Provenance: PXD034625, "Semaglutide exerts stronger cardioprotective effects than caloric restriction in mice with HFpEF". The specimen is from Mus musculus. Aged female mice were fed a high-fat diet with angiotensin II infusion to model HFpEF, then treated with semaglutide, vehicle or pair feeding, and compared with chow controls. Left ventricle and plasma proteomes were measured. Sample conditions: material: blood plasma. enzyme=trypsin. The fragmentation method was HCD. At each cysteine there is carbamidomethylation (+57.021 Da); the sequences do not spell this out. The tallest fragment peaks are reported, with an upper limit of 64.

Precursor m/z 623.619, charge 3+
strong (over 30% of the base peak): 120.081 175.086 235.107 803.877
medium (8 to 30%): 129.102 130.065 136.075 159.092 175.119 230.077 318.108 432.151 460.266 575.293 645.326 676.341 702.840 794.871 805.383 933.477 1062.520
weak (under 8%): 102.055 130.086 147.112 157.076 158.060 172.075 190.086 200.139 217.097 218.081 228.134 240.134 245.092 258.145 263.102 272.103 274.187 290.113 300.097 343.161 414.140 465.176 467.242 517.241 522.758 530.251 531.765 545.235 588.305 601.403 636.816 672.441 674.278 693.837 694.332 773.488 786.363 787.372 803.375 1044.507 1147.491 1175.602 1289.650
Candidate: DFW(ox)DNLEKETDWVR
Certainty: 90%
Competing matches: none
Chemical formula: C84H117N21O28 | Calculated mass: 1867.8377 Da | Intensity explained: 73% | Taxon: Mus musculus | Order taken from the database: D1-F2
Matched peaks: 102.055 immonium E | 120.081 immonium F | 159.092 immonium W | 175.119 y1 | 200.139 int NL-CO | 228.134 int NL | 230.077 int DN | 235.107 a2 | 240.134 int EK-H2O | 245.092 b2-H2O | 258.145 int EK | 263.102 b2 | 274.187 y2 | 290.113 int W(ox)D-CO | 318.108 int W(ox)D | 343.161 int DNL | 432.151 int W(ox)DN | 460.266 y3 | 465.176 b3 | 467.242 y7^2+ | 522.758 y8-H2O^2+ | 531.765 y8^2+ | 545.235 int W(ox)DNL | 575.293 y4 | 588.305 y9^2+ | 636.816 y10-NH3^2+ | 645.326 y10^2+ | 676.341 y5 | 693.837 y11-H2O^2+ | 694.332 y11-NH3^2+ | 702.840 y11^2+ | 787.372 y6-H2O | 794.871 y12-H2O^2+ | 803.877 y12^2+ | 805.383 y6 | 933.477 y7 | 1044.507 y8-H2O | 1062.520 y8 | 1175.602 y9 | 1289.650 y10